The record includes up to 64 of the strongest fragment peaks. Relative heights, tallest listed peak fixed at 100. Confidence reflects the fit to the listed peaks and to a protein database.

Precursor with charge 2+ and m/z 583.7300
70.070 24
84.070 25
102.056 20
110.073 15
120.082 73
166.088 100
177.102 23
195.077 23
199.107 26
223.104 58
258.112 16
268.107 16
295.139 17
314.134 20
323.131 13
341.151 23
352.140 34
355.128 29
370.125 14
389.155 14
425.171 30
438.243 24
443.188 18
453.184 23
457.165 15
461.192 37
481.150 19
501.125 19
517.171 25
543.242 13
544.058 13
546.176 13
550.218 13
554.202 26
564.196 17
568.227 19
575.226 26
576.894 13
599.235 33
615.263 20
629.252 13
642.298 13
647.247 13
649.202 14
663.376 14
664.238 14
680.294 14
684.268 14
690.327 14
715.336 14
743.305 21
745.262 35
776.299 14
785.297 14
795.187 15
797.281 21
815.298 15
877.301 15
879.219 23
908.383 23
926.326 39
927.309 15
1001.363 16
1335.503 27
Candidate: EENPESEEGF - 90%
Calculated monoisotopic mass: 1165.4411 Da; Protein: Zinc finger protein 436 (ZNF436, Q9C0F3); Position in protein: 87-96; Residues whose order the peaks leave open: E1-E5, S6-E7
Fragment ions: y1 (166.088); imm F (120.082); y2 (223.104); b8-H2O (926.326); b5 (599.235); b3-H2O (355.128); precursor-NH3 2+ (575.226); b7-H2O (797.281); internal PES (314.134); a1 (102.056); y5 (568.227); b9 (1001.363); b8-NH3 (927.309); b7 (815.298); y7-H2O (776.299); y5-H2O (550.218)

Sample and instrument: The sample material stems from Homo sapiens. These peptides were analyzed without prior protease digestion. Instrument: TripleTOF 5600.